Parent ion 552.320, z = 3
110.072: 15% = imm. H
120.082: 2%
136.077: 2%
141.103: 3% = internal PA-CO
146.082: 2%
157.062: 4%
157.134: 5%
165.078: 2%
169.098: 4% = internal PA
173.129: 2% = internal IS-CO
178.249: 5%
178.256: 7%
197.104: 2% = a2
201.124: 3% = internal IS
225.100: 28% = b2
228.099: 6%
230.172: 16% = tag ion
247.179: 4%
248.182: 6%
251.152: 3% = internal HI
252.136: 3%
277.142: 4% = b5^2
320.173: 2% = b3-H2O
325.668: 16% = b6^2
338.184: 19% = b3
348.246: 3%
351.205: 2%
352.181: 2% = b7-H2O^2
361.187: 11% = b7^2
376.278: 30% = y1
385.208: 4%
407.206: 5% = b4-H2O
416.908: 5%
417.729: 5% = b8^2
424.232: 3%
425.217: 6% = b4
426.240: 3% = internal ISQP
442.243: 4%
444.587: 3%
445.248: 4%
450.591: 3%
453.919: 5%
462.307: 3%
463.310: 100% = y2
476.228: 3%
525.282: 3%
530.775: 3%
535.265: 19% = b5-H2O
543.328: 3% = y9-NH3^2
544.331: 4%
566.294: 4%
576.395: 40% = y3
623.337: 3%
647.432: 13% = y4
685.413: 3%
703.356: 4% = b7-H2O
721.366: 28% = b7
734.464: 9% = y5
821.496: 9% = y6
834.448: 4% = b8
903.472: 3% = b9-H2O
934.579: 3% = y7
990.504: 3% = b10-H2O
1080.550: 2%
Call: SHISQPALSSAISK[TMT6plex]
Assignment confidence: 0.99
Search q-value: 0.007; Organism: Desulfitobacterium hafniense; Neutral mass: 1653.938 Da; Order not shown by the fragments: S1-H2

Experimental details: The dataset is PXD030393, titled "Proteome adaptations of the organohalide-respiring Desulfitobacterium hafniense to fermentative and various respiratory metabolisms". The material is from Desulfitobacterium hafniense DCB-2. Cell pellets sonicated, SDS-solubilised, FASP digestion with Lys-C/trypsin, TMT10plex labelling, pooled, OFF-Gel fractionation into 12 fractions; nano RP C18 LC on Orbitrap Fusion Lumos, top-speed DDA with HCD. For digestion, trypsin was used. Spectra were recorded on Orbitrap Fusion Lumos using HCD fragmentation.